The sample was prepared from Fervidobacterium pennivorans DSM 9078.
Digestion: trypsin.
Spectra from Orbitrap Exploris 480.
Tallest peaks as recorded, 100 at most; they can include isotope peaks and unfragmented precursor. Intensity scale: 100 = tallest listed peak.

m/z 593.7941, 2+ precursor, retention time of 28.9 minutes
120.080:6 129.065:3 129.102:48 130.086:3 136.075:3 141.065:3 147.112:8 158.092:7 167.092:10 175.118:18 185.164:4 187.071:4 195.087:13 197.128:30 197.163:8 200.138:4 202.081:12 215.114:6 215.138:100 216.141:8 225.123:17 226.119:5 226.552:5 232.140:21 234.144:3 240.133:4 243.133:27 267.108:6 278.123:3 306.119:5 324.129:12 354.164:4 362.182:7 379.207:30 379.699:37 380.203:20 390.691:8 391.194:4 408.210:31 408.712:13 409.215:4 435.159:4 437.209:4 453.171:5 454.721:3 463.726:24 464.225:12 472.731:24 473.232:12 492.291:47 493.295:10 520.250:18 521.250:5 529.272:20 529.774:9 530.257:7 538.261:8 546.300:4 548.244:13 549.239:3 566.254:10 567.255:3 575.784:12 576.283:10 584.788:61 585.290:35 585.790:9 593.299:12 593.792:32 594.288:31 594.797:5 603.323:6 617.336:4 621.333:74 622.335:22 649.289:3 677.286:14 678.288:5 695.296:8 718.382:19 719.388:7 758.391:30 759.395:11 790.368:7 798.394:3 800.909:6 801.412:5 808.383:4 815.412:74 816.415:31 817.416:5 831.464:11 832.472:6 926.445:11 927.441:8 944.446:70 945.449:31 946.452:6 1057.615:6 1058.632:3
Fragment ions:
  175.118 y(1)
  232.140 y(2)
  379.207 y(3)
  492.291 y(4)
  621.333 y(5)
  758.391 y(6)
  379.699 y(6) 2+
  815.412 y(7)
  408.210 y(7) 2+
  944.446 y(8)
  472.731 y(8) 2+
  529.272 y(9) 2+
  243.133 b(2)
  566.254 b(5)
  695.296 b(6)
  808.383 b(7)
  158.092 y(1)-NH3
  215.114 y(2)-NH3
  362.182 y(3)-NH3
  603.323 y(5)-H2O
  926.445 y(8)-H2O
  463.726 y(8)-H2O 2+
  225.123 b(2)-H2O
  354.164 b(3)-H2O
  548.244 b(5)-H2O
  677.286 b(6)-H2O
  790.368 b(7)-H2O
  215.138 a(2)
  538.261 a(5)
  584.788 p-H2O 2+
  593.792 p 2+
  167.092 int(GH-CO)
  187.071 int(EG)
  195.087 int(GH)
  267.108 int(HE)
  306.119 int(EGH-H2O)
  324.129 int(EGH)
  437.209 int(LEGH)
  453.171 int(EGHE)
  120.080 immonium F
  216.141 a(2) iso1
  380.203 y(6) 2+ iso1
  408.712 y(7) 2+ iso1
  409.215 y(7) 2+ iso2
  464.225 y(8)-H2O 2+ iso1
  473.232 y(8) 2+ iso1
  493.295 y(4) iso1
  529.774 y(9) 2+ iso1
  567.255 b(5) iso1
  585.290 p-H2O 2+ iso1
  585.790 p-H2O 2+ iso2
  622.335 y(5) iso1
  678.288 b(6)-H2O iso1
  759.395 y(6) iso1
  816.415 y(7) iso1
  817.416 y(7) iso2
  927.441 y(8)-H2O iso1
  945.449 y(8) iso1
  946.452 y(8) iso2
Proposed peptide: ELEGHELFGR, probability 99%
Share of listed intensity explained: 77% | Backbone bonds with an ion: 9 of 9 | Protein's organism: Fervidobacterium pennivorans | Neutral mass: 1185.574 Da | Order taken from the database: none